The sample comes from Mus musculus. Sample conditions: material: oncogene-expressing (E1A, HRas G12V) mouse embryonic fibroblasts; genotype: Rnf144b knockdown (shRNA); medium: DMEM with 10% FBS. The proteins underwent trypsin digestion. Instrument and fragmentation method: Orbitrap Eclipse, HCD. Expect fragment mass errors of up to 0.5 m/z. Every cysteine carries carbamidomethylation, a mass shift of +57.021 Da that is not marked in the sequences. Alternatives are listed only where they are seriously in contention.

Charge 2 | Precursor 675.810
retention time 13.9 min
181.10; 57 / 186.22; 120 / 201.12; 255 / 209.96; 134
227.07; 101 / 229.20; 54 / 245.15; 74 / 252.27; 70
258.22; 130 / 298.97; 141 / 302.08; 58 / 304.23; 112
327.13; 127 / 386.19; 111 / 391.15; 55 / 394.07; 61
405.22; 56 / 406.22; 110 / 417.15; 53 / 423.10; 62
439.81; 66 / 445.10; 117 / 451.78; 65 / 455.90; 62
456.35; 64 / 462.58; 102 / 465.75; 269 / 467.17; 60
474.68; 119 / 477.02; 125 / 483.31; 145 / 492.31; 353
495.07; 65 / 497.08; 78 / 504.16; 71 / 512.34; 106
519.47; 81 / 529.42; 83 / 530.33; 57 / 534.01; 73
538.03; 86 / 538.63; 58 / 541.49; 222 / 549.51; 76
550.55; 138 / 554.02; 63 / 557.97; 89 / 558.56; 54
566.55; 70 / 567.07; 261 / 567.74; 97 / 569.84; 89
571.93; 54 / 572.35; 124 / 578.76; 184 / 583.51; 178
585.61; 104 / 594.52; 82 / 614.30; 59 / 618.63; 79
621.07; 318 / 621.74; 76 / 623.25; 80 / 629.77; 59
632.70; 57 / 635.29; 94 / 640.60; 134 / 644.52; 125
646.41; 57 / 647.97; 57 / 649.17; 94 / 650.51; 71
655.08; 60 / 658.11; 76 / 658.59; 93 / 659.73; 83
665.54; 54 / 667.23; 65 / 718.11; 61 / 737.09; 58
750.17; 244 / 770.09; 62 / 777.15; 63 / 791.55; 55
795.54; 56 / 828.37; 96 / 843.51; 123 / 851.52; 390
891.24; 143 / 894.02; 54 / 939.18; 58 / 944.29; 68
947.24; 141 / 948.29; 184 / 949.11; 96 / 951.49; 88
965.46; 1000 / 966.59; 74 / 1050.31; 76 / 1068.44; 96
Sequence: SIGQNTEESTER
P(correct): 99%
Formula: C52H87N17O25
Theoretical neutral mass: 1349.6059 Da
Intensity explained: 23%
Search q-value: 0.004
Measured neutral mass: 1349.605 Da
Peptide ends: one end was not made by the enzyme
Marked peaks: [(201.12, "b2"), (258.22, "b3"), (304.23, "y2"), (386.19, "b4"), (405.22, "y3"), (483.31, "b5-17 or y8^2"), (492.31, "y4"), (851.52, "y7"), (965.46, "y8"), (966.59, "y8 isotope")]